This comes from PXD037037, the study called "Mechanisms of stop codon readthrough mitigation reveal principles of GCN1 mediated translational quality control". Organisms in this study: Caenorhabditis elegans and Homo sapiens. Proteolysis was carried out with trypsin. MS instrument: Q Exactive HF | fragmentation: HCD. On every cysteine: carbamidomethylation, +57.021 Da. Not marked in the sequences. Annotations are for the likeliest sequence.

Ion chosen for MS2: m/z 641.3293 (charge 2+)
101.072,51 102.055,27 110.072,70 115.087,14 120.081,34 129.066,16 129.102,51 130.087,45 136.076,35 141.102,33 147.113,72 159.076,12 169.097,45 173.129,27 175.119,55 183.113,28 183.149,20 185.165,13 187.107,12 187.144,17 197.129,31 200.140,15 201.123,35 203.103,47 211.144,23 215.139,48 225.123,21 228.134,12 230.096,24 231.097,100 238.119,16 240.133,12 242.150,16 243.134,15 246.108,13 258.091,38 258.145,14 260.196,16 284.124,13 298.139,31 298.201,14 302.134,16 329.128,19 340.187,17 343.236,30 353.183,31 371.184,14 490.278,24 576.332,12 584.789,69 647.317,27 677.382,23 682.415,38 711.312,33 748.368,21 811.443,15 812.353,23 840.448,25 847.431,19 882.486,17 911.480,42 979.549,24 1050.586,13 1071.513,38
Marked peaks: y1 +K at 147.113, y2 +I at 260.196, y6 at 576.332, y7 +T at 677.382, y8 +Y at 840.448, y9 +A at 911.480, y10 +C at 1071.513, y11(2+) +P at 584.789, b2 +IP at 211.144, y1-H2O at 129.102, y1-NH3 at 130.087, a2 at 183.149, int(PCA) at 329.128, imm. Y at 136.076
Candidate: IPCAYTGTTGIK (confidence 99%)
PTMs: only the fixed ones
Precursor error: +0.4 ppm
Explained intensity: 27%
Protein match: fatty acid amide hydrolase (faah-2, Q17447)
Location: 242-253
Species: Caenorhabditis elegans
Stretches of unproven order: G7-G10